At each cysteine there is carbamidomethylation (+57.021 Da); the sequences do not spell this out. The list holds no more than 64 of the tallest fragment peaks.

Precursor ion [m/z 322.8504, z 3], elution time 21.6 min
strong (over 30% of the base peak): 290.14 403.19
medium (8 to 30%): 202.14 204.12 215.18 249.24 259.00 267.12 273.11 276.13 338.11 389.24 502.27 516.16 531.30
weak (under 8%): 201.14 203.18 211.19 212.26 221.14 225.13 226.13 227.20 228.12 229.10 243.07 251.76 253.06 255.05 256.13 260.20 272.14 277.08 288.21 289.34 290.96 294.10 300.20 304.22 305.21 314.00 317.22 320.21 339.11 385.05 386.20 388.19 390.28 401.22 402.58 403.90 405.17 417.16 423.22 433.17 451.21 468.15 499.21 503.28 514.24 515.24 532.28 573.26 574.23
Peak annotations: 204.12 is y2 | 259.00 is y5²⁺ | 267.12 is b2 | 290.14 is b5²⁺ | 317.22 is y3 | 338.11 is b3 | 451.21 is b4 | 516.16 is y5
Peptide call: EHALQALGK
Estimated probability: 99%
Competing matches: nothing close
PTMs: none
Chemical formula: C42H71N13O13
Share of listed intensity explained: 27%
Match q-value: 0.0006
Protein's organism: Bacillus subtilis
Observed mass: 965.529 Da
Stretches of unproven order: E1-H2, G8-K9

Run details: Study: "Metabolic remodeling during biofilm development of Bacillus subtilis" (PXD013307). Organism of origin: Bacillus subtilis subsp. subtilis NCIB 3610 = ATCC 6051 = DSM 10. Proteolysis: trypsin. The experiment used HCD for fragmentation. Fragment tolerance: 0.5 m/z.